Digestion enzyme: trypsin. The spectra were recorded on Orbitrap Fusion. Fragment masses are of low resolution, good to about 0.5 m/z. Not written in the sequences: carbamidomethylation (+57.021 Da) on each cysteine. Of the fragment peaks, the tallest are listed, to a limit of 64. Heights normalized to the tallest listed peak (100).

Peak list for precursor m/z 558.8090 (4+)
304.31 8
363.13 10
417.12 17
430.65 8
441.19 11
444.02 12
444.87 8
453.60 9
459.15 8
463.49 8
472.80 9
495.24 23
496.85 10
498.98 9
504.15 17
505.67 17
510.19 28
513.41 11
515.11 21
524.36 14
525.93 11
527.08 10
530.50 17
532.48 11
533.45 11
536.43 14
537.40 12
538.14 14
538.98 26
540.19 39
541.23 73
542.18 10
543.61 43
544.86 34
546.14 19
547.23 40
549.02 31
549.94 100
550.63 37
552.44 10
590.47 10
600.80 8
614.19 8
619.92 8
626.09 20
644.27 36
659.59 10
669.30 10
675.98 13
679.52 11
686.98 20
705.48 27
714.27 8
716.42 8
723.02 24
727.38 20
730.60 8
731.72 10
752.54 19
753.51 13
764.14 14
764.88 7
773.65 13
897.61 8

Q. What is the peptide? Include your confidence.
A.
- TTHPHLPIILYASGSGGLLER | near certain

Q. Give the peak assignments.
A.
417.12: y(3)
644.27: y(6)
773.65: y(15)^2
505.67: b(9)^2
679.52: b(12)^2
723.02: b(13)^2
669.30: b(6)-18

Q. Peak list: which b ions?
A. b9, b12 and b13.